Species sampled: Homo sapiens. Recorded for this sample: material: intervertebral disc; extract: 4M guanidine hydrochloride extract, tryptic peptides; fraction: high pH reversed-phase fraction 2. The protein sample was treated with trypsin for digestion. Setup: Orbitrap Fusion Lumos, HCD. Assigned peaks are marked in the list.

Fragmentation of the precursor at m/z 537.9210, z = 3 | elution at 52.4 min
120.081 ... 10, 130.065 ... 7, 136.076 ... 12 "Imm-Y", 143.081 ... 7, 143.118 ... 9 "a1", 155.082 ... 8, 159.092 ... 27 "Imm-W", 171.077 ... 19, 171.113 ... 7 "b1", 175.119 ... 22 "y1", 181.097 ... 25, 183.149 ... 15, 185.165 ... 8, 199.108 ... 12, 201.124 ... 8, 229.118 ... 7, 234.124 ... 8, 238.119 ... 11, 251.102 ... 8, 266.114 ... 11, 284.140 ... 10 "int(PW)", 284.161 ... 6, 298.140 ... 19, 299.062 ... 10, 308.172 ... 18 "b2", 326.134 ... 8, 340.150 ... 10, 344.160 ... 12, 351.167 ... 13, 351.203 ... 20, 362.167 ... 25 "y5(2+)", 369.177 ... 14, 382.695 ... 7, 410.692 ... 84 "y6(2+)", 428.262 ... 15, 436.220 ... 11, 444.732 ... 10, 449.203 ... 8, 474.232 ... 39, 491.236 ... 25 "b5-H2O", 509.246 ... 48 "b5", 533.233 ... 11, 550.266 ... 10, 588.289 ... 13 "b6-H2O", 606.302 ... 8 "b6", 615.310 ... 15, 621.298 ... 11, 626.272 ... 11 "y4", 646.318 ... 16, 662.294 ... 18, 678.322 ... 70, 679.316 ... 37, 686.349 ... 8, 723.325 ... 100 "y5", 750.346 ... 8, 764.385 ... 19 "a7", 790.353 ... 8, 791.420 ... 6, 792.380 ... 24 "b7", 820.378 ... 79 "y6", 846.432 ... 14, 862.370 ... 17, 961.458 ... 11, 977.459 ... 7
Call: [Carbamidomethyl]-LHGGSPWPPC[Carbamidomethyl]QYR (prob. 55%) / LH[Carbamidomethyl]GGSPWPPC[Carbamidomethyl]QYR (prob. 30%)
Localization is not certain.
Protein: Angiogenin (ANG, P03950); Position in protein: 107-119; Neutral mass: 1610.741 Da